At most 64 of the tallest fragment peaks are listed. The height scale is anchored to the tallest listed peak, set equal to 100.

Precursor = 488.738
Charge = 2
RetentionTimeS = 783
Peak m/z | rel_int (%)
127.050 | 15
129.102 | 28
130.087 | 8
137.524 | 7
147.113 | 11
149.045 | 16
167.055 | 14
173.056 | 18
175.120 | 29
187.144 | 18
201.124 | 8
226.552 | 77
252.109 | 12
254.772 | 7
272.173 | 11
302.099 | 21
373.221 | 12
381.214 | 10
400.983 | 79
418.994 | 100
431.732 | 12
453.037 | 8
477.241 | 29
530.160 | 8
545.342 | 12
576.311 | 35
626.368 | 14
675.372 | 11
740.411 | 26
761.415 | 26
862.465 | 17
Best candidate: GDEVVTSGGR - secure
Modified residues: none
Elemental formula: C38H65N13O17
Matched intensity: 20%
Bond coverage: 5 of 9
Protein match: ATP-grasp domain-containing protein (FOMPIDRAFT_50734, S8EG10)
Protein positions: 376-385
Observed mass: 975.461 Da
Annotated peaks: b2 173.056; y1 175.120; b3 302.099; y5 477.241; y6 576.311; y7 675.372

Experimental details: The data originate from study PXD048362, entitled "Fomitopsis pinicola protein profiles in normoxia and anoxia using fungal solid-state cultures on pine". The specimen is from Fomitopsis pinicola. Digestion of the proteins employed trypsin. Tandem mass spectra were obtained on Orbitrap Exploris 480.